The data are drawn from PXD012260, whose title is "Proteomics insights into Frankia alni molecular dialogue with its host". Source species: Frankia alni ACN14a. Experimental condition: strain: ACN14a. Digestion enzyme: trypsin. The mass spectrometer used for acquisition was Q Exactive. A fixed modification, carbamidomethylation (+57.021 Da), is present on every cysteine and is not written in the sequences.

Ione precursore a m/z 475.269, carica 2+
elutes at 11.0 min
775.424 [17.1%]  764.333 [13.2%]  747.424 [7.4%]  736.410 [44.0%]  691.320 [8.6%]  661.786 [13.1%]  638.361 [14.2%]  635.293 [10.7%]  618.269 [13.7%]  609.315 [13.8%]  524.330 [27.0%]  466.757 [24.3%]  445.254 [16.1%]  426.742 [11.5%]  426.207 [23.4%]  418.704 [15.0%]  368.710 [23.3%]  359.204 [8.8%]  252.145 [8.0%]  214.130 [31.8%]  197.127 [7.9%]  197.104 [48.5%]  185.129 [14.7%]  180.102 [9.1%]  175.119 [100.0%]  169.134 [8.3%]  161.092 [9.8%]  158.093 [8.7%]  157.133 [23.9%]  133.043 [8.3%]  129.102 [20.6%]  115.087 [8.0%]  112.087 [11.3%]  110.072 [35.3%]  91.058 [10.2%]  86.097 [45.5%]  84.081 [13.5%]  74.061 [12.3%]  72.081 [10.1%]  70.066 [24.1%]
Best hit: GRPDLVHR (98%)
Calculated mass: 948.5253 Da
Backbone bonds with an ion: 4 of 7
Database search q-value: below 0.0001
Protein: GntR-family transcriptional regulator (FRAAL3126, Q0RL35)
Residues: 217-224
Observed mass: 948.523 Da
Assigned peaks:
775.424 [17.1%] [b7]  764.333 [13.2%] [?]  747.424 [7.4%] [a7]  736.410 [44.0%] [y6]  691.320 [8.6%] [?]  661.786 [13.1%] [?]  638.361 [14.2%] [b6]  635.293 [10.7%] [?]  618.269 [13.7%] [?]  609.315 [13.8%] [?]  524.330 [27.0%] [y4]  466.757 [24.3%] [prec-NH3++]  445.254 [16.1%] [?]  426.742 [11.5%] [?]  426.207 [23.4%] [b4]  418.704 [15.0%] [?]  368.710 [23.3%] [y6++]  359.204 [8.8%] [?]  252.145 [8.0%] [?]  214.130 [31.8%] [b2]  197.127 [7.9%] [?]  197.104 [48.5%] [b2-NH3]  185.129 [14.7%] [?]  180.102 [9.1%] [?]  175.119 [100.0%] [y1]  169.134 [8.3%] [?]  161.092 [9.8%] [?]  158.093 [8.7%] [y1-NH3]  157.133 [23.9%] [?]  133.043 [8.3%] [?]  129.102 [20.6%] [?]  115.087 [8.0%] [?]  112.087 [11.3%] [immonium R-NH3]  110.072 [35.3%] [immonium H]  91.058 [10.2%] [?]  86.097 [45.5%] [immonium L/I]  84.081 [13.5%] [?]  74.061 [12.3%] [?]  72.081 [10.1%] [immonium V]  70.066 [24.1%] [immonium P]